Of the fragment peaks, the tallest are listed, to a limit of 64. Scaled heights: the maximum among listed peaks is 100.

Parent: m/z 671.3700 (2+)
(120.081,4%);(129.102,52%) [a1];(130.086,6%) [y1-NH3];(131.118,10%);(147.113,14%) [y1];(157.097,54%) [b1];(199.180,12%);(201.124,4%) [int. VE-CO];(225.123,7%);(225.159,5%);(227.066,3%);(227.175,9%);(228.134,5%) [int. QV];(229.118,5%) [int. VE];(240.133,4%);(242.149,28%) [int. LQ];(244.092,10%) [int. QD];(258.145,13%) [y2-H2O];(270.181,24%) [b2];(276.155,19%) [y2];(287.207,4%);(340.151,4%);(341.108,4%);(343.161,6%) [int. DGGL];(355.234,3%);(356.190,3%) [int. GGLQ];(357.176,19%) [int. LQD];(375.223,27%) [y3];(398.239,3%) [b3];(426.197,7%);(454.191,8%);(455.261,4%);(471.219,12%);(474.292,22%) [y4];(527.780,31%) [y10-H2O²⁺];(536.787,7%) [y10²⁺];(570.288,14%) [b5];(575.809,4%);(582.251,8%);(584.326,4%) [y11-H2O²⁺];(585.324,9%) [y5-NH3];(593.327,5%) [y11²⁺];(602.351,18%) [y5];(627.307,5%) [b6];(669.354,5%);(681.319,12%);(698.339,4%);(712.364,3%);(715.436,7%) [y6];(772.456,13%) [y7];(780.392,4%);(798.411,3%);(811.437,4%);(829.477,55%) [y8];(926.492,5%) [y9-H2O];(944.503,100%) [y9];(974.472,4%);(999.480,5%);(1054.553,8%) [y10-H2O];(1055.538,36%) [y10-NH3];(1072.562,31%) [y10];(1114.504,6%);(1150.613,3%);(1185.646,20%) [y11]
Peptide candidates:
#1 (+43.01)-ILQDGGLQVVEK, 99%
PTMs: carbamylation on the N-terminus; Molecular formula: C58H100N16O20; Mass error: -3.4 ppm; Explained intensity: 80%; Bonds covered: 11 of 11; Protein's organism: Homo sapiens; Neutral mass: 1340.725 Da; Residues the ladder does not order: none

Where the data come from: Sample source (organism): Homo sapiens. The proteins underwent trypsin digestion. The spectra were recorded with HCD fragmentation.